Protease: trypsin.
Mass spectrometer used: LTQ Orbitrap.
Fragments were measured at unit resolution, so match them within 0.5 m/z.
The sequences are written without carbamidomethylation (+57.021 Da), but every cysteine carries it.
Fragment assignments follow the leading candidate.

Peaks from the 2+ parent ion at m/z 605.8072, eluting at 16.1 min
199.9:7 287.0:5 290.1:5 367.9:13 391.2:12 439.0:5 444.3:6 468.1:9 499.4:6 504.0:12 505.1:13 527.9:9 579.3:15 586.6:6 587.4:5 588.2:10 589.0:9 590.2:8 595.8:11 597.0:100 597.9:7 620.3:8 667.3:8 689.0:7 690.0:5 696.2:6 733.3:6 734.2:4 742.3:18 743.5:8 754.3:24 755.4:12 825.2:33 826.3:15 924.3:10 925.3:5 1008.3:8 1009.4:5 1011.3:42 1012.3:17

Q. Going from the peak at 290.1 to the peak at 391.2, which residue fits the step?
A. The interval measures 101.1 and matches threonine (T), residue mass 101.0.

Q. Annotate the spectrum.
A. 290.1 = y2 +DR | 391.2 = y3 +T | 504.0 = y4 +L | 667.3 = y5 +Y | 754.3 = y6 +S | 825.2 = y7 +A | 924.3 = y8 +V | 1011.3 = y9 +S | 199.9 = b2 +AQ | 287.0 = b3 +S | 367.9 = b4-H2O | 439.0 = b5-H2O | 689.0 = b7-H2O | 597.0 = prec-H2O^2 | 755.4 = y6 M+1 | 826.3 = y7 M+1 | 925.3 = y8 M+1 | 1012.3 = y9 M+1

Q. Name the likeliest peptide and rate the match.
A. {"AQSVASYLTDR": 0.99}

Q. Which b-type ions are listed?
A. b2 and b3.

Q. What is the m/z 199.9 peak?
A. m/z 199.9 is b2: the first 2 residues (AQ), charge 1+.

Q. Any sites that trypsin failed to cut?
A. Count: 0.

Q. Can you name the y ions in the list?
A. y2, y3, y4, y5, y6, y7, y8 and y9.